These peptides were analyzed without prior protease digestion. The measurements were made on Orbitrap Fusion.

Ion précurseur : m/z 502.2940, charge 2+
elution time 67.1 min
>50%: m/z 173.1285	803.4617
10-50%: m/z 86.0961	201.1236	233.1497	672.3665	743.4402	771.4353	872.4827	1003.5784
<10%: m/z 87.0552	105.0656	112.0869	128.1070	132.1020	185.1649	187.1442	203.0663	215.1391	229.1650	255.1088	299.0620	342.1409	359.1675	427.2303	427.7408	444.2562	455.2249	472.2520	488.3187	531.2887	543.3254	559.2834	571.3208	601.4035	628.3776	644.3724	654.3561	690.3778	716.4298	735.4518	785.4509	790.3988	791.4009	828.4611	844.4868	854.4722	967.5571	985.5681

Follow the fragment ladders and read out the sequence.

The precursor has m/z 502.2940 and charge 2+, which gives a neutral mass of 1002.573 Da.

y series | from C-terminus | start H2O + H+ (19.018):
y1 132.1020: +113.0842 = L/I
y2 233.1497: +101.0477 = T
y ion 601.4035: +368.2538 = residues left unassigned
y ion 716.4298: +115.0263 = D
y ion 803.4617: +87.0319 = S
Last y ion to whole peptide (MH+): 200.12 = a gap consistent with L/I + S, or T + V

b series, N-terminal residue first, counted from a proton (1.007):
b2 201.1236: +200.1163 = a gap consistent with L/I + S, or T + V
b ion 559.2834: +358.1598 = residues left unassigned
b ion 672.3665: +113.0831 = L/I
b ion 771.4353: +99.0688 = V
b ion 872.4827: +101.0474 = T
From the final b ion to the full peptide (MH+, water subtracted): 113.09 = L/I

The complement of y 601.4035 lies 156.10 from b 559.2834: R

That gives <gap 200.1163>SDRLVTL; these steps do not settle the rest. I and L are not distinguished.

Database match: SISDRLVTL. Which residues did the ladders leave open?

SI weighs 200.116, for the gap of 200.1163.
Calculated mass 1002.571 Da; observed 1002.573 Da.

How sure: very high, 99%
Peaks accounted for: 86.0961 immonium L/I; 112.0869 immonium R-NH3; 132.1020 y1; 173.1285 a2; 201.1236 b2; 203.0663 internal-SD; 215.1391 y2-H2O; 233.1497 y2; 359.1675 internal-SDR; 427.7408 b8-H2O^2; 472.2520 internal-ISDR; 531.2887 a5; 559.2834 b5; 601.4035 y5; 644.3724 a6; 654.3561 b6-H2O; 672.3665 b6; 716.4298 y6; 743.4402 a7; 771.4353 b7; 785.4509 y7-H2O; 803.4617 y7; 844.4868 a8; 854.4722 b8-H2O; 872.4827 b8; 1003.5784 precursor